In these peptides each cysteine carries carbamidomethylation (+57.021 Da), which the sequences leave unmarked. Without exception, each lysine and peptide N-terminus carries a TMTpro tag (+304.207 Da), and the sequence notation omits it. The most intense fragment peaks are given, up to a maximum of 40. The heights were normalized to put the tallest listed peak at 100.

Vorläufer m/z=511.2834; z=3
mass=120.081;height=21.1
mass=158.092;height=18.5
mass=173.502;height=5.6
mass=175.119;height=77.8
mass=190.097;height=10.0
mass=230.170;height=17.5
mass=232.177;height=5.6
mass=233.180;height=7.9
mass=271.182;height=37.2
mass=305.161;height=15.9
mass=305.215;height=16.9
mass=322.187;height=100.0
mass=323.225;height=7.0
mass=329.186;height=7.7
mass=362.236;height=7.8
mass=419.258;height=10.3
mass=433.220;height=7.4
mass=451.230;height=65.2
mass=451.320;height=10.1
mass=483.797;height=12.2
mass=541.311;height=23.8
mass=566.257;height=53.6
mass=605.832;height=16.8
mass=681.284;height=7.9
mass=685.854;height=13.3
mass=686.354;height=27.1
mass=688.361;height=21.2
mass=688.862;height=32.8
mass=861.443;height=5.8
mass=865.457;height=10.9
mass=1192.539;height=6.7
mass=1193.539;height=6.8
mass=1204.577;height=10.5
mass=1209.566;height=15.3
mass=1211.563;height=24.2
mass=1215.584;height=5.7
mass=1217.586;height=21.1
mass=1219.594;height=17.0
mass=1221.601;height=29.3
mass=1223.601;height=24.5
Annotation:
| m/z | ion |
|---|---|
| 175.119 | y1 +R |
| 322.187 | y2 +F |
| 451.230 | y3 +E |
| 566.257 | y4 +D |
| 681.284 | y5 +D |
| 419.258 | b1 +N |
| 483.797 | b3++ +KD |
| 541.311 | b4++ +D |
| 605.832 | b5++ +E |
| 158.092 | y1-NH3 |
| 305.161 | y2-NH3 |
| 433.220 | y3-H2O |
| 120.081 | immonium F |
| 305.215 | intact tag |
Possible peptides:
- NKDDEFR: 0.99
Formula: C54[13C]14H108N14[15N]4O21; Calculated monoisotopic mass: 1530.8288 Da; Mass error: -0.2 ppm; From protein: GDP-Man:Man(3)GlcNAc(2)-PP-Dol alpha-1,2-mannosyltransferase (Alg11, A6IW88); Taxon: Rattus norvegicus; Neutral mass: 1530.828 Da

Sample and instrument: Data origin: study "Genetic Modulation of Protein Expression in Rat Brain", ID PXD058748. Sample organism: Rattus norvegicus. Experimental condition: material: whole brain. Digestion protease: trypsin. The mass spectrometer used was Orbitrap Fusion, with HCD as the fragmentation method.